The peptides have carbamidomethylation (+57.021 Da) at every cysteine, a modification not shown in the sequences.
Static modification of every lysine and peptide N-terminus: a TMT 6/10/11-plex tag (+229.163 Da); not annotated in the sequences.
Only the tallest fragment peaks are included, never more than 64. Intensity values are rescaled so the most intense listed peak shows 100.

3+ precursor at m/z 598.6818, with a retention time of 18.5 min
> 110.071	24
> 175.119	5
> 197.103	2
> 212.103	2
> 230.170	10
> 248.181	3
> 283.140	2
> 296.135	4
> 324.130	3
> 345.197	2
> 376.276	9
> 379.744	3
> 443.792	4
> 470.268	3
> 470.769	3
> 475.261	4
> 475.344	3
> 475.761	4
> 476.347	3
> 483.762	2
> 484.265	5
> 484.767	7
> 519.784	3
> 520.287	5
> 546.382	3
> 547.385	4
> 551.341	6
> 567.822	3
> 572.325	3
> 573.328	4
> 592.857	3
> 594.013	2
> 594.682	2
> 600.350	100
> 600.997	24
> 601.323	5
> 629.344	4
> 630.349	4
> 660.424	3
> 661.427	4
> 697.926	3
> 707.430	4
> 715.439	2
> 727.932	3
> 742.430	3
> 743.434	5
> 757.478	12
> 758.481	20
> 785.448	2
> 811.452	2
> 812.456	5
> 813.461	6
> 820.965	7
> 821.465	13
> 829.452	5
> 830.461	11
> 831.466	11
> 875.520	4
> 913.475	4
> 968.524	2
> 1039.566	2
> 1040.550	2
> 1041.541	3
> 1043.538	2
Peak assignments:
ion	m/z
imm. H	110.071
tag ion	230.170
y1+	376.276
y2+	475.344
b7++	483.762
y3+	546.382
b3+	572.325
b4+	629.344
y4+	660.424
b5+	742.430
y5+	757.478
b6-H2O+	811.452
Possible identities:
1. NLDGISHAPNAVK (prob. 99%)
PTMs: only the fixed ones; Elemental formula: C73[13C]8H134N20[15N]2O23; Calculated mass: 1793.0201 Da; Precursor mass error: +1.9 ppm; Protein: Gamma-glutamyl hydrolase (GGH, Q92820); Position in protein: 254-266; Order not fixed by the main ion series: N1-D3, S6-H7

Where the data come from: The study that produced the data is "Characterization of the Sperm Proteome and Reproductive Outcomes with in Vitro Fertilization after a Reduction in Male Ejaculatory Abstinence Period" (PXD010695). The material is from Homo sapiens. Sample conditions: material: sperm from semen; clinical group: normal. Peptides were produced with trypsin as the protease. Note that the data were acquired on Orbitrap Fusion with HCD fragmentation.